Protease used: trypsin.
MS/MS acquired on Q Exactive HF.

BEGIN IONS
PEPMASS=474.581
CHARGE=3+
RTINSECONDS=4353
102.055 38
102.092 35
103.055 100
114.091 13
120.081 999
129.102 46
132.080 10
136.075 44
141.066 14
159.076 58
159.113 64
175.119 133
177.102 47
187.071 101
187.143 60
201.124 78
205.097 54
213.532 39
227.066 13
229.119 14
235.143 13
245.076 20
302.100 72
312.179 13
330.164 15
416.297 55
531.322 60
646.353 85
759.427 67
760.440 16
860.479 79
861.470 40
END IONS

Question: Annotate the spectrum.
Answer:
102.055,immonium E
120.081,immonium F
159.076,internal GE-CO
175.119,y1
177.102,a2
187.071,internal GE
201.124,internal DL-CO
205.097,b2
227.066,internal ED-H2O
229.119,internal DL
245.076,internal ED
330.164,internal DLT
416.297,y3
531.322,y4
646.353,y5
759.427,y6
860.479,y7

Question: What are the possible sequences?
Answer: {"FGEDLTLDDLKR": "almost certain, 99%"}